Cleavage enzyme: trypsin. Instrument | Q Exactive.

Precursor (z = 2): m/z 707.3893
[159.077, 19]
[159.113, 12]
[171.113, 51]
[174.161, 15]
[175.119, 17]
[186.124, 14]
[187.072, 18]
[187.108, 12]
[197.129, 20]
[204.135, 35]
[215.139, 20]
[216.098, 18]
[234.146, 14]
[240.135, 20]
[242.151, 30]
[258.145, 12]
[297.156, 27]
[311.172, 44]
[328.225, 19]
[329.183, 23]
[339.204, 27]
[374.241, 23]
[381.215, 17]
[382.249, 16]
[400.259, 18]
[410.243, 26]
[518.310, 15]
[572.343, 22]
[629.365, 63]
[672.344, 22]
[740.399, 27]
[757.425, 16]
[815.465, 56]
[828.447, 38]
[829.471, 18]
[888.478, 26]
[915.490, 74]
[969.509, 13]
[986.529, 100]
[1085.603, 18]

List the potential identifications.
  LGASVASAQGPTGLGK	0.99

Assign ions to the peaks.
- 159.08: int(AS)
- 171.11: b2
- 186.12: y2-H2O
- 187.11: y2-NH3
- 204.14: y2
- 216.10: int(GAS)
- 240.14: int(ASV-H2O)
- 242.15: b3
- 258.15: int(ASV)
- 311.17: b4-H2O
- 329.18: b4
- 374.24: y4
- 410.24: b5-H2O
- 572.34: y6
- 629.37: y7
- 740.40: y8-NH3
- 757.43: y8
- 915.49: y10
- 969.51: y11-NH3
- 986.53: y11
- 1085.60: y12

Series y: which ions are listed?
y2, y4, y6, y7, y8, y10, y11 and y12.

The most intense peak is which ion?
The identity of the m/z 986.529 peak is y11: the last 11 residues (ASAQGPTGLGK), charge 1+.

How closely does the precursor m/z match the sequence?
Since the calculated m/z is 707.3884, the error works out to +1.2 ppm.